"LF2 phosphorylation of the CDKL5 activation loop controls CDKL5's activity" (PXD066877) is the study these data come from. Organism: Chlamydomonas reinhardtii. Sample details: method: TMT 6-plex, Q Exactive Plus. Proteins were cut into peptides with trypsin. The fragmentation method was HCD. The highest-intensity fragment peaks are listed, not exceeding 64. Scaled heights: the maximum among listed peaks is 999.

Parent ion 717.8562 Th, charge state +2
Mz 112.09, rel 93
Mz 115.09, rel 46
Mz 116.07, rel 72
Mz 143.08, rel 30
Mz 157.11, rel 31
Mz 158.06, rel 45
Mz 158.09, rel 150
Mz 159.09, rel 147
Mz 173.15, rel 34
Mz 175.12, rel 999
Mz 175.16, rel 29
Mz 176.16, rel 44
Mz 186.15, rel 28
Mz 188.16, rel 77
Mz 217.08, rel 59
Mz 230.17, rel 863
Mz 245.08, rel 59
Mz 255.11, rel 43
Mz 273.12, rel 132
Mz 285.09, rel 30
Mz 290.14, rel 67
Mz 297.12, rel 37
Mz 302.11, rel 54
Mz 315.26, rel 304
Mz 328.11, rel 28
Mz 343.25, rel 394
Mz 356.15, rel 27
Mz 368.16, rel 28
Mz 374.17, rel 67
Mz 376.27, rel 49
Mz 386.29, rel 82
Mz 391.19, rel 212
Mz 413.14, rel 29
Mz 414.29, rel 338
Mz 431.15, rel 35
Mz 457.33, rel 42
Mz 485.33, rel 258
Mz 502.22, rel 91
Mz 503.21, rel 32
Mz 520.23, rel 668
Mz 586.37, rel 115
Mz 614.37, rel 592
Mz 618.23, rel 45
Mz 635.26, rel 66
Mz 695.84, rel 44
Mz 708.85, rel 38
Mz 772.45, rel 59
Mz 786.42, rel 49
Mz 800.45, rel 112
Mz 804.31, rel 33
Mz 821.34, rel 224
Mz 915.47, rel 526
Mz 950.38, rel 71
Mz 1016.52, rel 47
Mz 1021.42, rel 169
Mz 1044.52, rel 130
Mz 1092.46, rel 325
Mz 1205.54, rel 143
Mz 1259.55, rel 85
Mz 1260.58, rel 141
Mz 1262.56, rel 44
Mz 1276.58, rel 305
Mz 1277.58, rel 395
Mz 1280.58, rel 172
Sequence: (tmt)-LAAEWDETDR (confident)
Mods: a TMT 6/10/11-plex tag on the N-terminus; Monoisotopic mass: 1433.6990 Da; Bond coverage: 9 of 9; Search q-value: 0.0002; Protein match: Cilia- and flagella-associated protein 36 (CHLRE_09g395250v5, A0A2K3DD80); Position in protein: 152-161; Taxon: Chlamydomonas reinhardtii; Neutral mass: 1433.698 Da
Fragment matches:
Mz 112.09, rel 93, id imm(R-NH3)
Mz 115.09, rel 46, id AA-CO internal
Mz 116.07, rel 72, id ?
Mz 143.08, rel 30, id AA internal
Mz 157.11, rel 31, id y1-H2O
Mz 158.06, rel 45, id ?
Mz 158.09, rel 150, id y1-NH3
Mz 159.09, rel 147, id imm(W)
Mz 173.15, rel 34, id ?
Mz 175.12, rel 999, id y1
Mz 175.16, rel 29, id ?
Mz 176.16, rel 44, id ?
Mz 186.15, rel 28, id ?
Mz 188.16, rel 77, id ?
Mz 217.08, rel 59, id TD internal
Mz 230.17, rel 863, id tag ion
Mz 245.08, rel 59, id DE internal
Mz 255.11, rel 43, id ?
Mz 273.12, rel 132, id y2-NH3
Mz 285.09, rel 30, id ?
Mz 290.14, rel 67, id y2
Mz 297.12, rel 37, id ?
Mz 302.11, rel 54, id WD internal
Mz 315.26, rel 304, id a1
Mz 328.11, rel 28, id ?
Mz 343.25, rel 394, id b1
Mz 356.15, rel 27, id ?
Mz 368.16, rel 28, id ?
Mz 374.17, rel 67, id y3-NH3
Mz 376.27, rel 49, id ?
Mz 386.29, rel 82, id a2
Mz 391.19, rel 212, id y3
Mz 413.14, rel 29, id EWD-H2O internal
Mz 414.29, rel 338, id b2
Mz 431.15, rel 35, id EWD internal
Mz 457.33, rel 42, id a3
Mz 485.33, rel 258, id b3
Mz 502.22, rel 91, id y4-H2O
Mz 503.21, rel 32, id y4-NH3
Mz 520.23, rel 668, id y4
Mz 586.37, rel 115, id a4
Mz 614.37, rel 592, id b4
Mz 618.23, rel 45, id y5-NH3
Mz 635.26, rel 66, id y5
Mz 695.84, rel 44, id ?
Mz 708.85, rel 38, id parent-H2O²⁺
Mz 772.45, rel 59, id a5
Mz 786.42, rel 49, id ?
Mz 800.45, rel 112, id b5
Mz 804.31, rel 33, id y6-NH3
Mz 821.34, rel 224, id y6
Mz 915.47, rel 526, id b6
Mz 950.38, rel 71, id y7
Mz 1016.52, rel 47, id a7
Mz 1021.42, rel 169, id y8
Mz 1044.52, rel 130, id b7
Mz 1092.46, rel 325, id y9
Mz 1205.54, rel 143, id ?
Mz 1259.55, rel 85, id ?
Mz 1260.58, rel 141, id b9
Mz 1262.56, rel 44, id ?
Mz 1276.58, rel 305, id ?
Mz 1277.58, rel 395, id ?
Mz 1280.58, rel 172, id ?